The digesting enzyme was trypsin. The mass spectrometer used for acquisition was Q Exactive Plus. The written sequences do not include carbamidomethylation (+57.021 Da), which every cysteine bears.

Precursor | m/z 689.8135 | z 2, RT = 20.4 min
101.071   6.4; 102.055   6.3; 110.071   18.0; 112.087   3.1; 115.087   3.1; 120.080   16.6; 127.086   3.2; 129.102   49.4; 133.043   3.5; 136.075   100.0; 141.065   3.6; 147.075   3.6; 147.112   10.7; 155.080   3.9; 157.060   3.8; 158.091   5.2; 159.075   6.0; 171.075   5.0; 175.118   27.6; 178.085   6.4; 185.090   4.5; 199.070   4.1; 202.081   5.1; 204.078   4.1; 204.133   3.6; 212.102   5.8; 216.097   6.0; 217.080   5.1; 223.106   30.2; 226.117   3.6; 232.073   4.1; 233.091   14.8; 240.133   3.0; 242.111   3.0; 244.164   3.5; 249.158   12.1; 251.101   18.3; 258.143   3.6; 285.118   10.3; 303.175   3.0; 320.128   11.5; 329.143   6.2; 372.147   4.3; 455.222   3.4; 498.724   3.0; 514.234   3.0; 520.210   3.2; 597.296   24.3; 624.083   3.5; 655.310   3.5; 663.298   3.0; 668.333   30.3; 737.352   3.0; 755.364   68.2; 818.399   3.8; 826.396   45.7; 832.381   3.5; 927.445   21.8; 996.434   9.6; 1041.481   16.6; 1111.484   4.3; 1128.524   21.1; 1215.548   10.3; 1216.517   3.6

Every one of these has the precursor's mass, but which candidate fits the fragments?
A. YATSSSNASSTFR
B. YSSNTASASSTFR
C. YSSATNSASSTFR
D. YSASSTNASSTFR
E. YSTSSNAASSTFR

YSSNTASASSTFR, candidate B. Looking at matched b and y ions, we get 4 for A, 10 for B, 8 for C, 6 for D and 7 for E.

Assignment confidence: 99%
Annotated peaks: imm R-NH3 112.087; imm F 120.080; imm Y 136.075; int AS-H2O 141.065; y1-NH3 158.091; int AS 159.075; y1 175.118; int SN 202.081; int NT 216.097; a2 223.106; b2-H2O 233.091; b2 251.101; b3-H2O 320.128; y9-H2O²⁺ 455.222; y5 597.296; y6 668.333; y7-H2O 737.352; y7 755.364; y8 826.396; y9 927.445; y10 1041.481; y11-NH3 1111.484; y11 1128.524; y12 1215.548